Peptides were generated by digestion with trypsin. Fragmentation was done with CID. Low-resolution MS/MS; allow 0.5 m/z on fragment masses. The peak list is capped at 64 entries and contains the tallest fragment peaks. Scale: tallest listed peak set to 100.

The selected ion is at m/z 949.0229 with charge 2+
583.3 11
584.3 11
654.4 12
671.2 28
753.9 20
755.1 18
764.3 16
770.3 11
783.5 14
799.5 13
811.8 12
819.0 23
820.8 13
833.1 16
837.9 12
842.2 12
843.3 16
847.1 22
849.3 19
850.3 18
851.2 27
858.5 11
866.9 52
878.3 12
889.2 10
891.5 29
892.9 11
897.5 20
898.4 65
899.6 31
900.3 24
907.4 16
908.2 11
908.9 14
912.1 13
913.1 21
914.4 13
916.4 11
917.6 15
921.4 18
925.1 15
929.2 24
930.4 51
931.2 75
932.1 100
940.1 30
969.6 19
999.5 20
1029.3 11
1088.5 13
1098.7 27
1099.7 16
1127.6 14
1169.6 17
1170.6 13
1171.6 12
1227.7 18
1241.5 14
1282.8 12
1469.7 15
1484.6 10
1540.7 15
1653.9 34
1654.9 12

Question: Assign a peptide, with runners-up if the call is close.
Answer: LQAQSSLAEAGAVSGVALPK
Certainty: 99%
Other candidates: none close

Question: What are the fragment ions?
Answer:
- 584.3: y6
- 654.4: y7-NH3
- 770.3: y8
- 799.5: b8
- 898.4: y10
- 899.6: y10 isotope
- 940.1: prec-H2O++
- 969.6: y11
- 999.5: b10
- 1098.7: y12
- 1099.7: y12 isotope
- 1127.6: b12
- 1169.6: y13
- 1170.6: y13 isotope
- 1282.8: y14
- 1469.7: b16
- 1540.7: b17
- 1653.9: b18
- 1654.9: b18 isotope

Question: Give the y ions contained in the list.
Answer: y6, y8, y10, y11, y12, y13 and y14.

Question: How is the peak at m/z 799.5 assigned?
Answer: Peak m/z 799.5 -> b8: the first 8 residues (LQAQSSLA), charge 1+.

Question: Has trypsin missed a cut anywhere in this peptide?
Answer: The peptide contains none.

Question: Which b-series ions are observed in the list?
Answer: b8, b10, b12, b16, b17 and b18.